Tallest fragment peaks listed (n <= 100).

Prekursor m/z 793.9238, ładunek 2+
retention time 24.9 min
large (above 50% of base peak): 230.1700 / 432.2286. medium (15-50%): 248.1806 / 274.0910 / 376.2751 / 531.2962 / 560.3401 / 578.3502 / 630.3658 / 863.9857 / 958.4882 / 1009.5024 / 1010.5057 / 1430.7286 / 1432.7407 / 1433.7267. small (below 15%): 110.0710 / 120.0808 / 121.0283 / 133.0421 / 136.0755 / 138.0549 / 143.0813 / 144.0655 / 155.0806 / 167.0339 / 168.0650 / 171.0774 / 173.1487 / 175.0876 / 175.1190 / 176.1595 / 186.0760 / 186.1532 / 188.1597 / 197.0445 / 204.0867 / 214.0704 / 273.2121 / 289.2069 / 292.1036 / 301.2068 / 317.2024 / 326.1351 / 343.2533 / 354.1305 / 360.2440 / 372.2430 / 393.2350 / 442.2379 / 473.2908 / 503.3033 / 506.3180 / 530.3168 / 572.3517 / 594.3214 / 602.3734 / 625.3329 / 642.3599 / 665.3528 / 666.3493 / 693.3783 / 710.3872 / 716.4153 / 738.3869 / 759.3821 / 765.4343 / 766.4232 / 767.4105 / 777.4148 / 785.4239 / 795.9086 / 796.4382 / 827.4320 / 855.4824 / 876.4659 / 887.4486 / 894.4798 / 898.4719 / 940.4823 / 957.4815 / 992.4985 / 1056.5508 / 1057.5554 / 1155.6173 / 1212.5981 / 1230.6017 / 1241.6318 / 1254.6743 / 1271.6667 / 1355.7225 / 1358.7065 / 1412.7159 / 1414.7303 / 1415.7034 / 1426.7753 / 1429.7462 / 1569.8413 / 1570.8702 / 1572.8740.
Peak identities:
136.0755: imm(Y)
230.1700: cleaved tag
289.2069: a1
317.2024: b1
376.2751: y1
432.2286: b2
503.3033: a3
531.2962: b3
560.3401: y2-H2O
578.3502: y2
602.3734: a4
630.3658: b4
693.3783: y3
876.4659: b6-H2O
894.4798: b6
957.4815: y5
1009.5024: b7
1056.5508: y6
1155.6173: y7
Proposed sequence: [TMT6plex]-SDVVYTDW[Oxidation]K[TMT6plex] (very likely)
Molecular formula: C67[13C]8H113N13[15N]2O22
Bond coverage: 7 of 8
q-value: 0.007

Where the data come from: organism=Homo sapiens. The sample: material: vitreous humor. Proteins were cut into peptides with trypsin. Acquisition: HCD on Orbitrap Exploris 480.